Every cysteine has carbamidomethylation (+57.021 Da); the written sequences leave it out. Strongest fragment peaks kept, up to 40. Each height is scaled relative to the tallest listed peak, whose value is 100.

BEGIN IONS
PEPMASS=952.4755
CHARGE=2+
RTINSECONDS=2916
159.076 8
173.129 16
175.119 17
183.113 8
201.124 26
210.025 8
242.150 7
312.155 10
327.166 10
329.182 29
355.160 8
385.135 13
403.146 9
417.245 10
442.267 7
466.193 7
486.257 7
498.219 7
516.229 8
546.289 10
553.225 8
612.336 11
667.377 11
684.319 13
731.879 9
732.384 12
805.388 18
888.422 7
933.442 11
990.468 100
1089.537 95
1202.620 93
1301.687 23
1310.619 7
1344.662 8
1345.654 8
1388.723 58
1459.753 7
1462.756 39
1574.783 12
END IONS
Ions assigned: 175.119 = y1 +R | 417.245 = y3 +LE | 546.289 = y4 +E | 805.388 = y6 +CV | 933.442 = y7 +Q | 990.468 = y8 +G | 1089.537 = y9 +V | 1202.620 = y10 +I | 1301.687 = y11 +V | 1388.723 = y12 +S | 1459.753 = y13 +A | 1574.783 = y14 +N[+0.9840] | 201.124 = b2 +LS | 516.229 = b5 +EN[+0.9840]A | 183.113 = b2-H2O | 312.155 = b3-H2O | 498.219 = b5-H2O | 684.319 = b7-H2O | 173.129 = a2 | 159.076 = internal-AS | 403.146 = internal-SEN[+0.9840]A
Assignment: LSEN[+0.9840]ASVIVGQCVELER, 0.99
Modified residues: deamidation on N4; Calculated monoisotopic mass: 1902.9357 Da; Precursor mass error: +0.4 ppm; From protein: Sll1892 protein (sll1892, P74107); Location: 90-106; Species: Synechocystis sp.; Observed mass: 1902.936 Da

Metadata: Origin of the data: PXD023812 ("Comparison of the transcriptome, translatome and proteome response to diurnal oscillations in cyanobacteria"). Sampled organism(s): Synechocystis sp. PCC 6803 substr. GT-I. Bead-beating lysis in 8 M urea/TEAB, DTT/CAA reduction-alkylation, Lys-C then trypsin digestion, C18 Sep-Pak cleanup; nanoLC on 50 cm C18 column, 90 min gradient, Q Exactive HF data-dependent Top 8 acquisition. Sample conditions: strain: PCC 6803 substrain GT-I; material: cells; medium: BG-11; setting: turbidostat photobioreactor, artificial day-night light regime, 7% CO2. The protease used was trypsin. Fragment spectra were generated by HCD and measured on Q Exactive HF.